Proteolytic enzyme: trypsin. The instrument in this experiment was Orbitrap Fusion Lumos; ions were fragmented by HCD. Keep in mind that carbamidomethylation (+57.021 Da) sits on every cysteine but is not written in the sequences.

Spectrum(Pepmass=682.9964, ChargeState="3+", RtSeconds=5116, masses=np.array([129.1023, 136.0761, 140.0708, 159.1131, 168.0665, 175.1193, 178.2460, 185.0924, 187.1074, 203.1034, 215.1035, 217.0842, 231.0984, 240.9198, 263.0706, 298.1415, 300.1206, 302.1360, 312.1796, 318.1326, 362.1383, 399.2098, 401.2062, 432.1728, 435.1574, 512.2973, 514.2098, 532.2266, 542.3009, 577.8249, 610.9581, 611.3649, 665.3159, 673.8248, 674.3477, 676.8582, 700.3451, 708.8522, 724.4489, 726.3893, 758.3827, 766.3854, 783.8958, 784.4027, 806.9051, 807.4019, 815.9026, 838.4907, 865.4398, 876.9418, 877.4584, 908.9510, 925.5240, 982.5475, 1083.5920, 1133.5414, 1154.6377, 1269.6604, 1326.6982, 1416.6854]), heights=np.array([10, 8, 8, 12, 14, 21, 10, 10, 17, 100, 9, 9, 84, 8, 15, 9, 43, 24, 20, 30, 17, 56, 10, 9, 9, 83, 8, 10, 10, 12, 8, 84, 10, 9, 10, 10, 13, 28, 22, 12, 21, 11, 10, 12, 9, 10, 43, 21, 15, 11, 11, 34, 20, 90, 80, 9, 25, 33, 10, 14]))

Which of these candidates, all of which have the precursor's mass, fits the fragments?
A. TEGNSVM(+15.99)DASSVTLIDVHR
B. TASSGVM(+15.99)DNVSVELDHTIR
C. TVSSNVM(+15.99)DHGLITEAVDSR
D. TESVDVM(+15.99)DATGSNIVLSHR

D, i.e. TESVDVM(+15.99)DATGSNIVLSHR.

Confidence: 99%
Identified fragments: 175.1193 = y1+; 312.1796 = y2+; 399.2098 = y3+; 512.2973 = y4+; 611.3649 = y5+; 724.4489 = y6+; 838.4907 = y7+; 925.5240 = y8+; 982.5475 = y9+; 1083.5920 = y10+; 542.3009 = y10++; 1154.6377 = y11+; 577.8249 = y11++; 1269.6604 = y12+; 1416.6854 = y13+; 708.8522 = y13++; 758.3827 = y14++; 815.9026 = y15++; 865.4398 = y16++; 908.9510 = y17++; 231.0984 = b2+; 318.1326 = b3+; 532.2266 = b5+; 700.3451 = y13-NH3++; 726.3893 = y14-CH4SO++; 783.8958 = y15-CH4SO++; 806.9051 = y15-H2O++; 300.1206 = b3-H2O+; 514.2098 = b5-H2O+; 203.1034 = a2+; 159.1131 = internal SV-CO; 187.1074 = internal SV; 215.1035 = internal VD; 217.0842 = internal ES; 263.0706 = internal M(+15.99)D; 302.1360 = internal SVD; 362.1383 = internal DVM(+15.99); 401.2062 = internal SVDV; 435.1574 = internal M(+15.99)DAT; 784.4027 = y15-CH4SO++ iso1; 807.4019 = y15-H2O++ iso1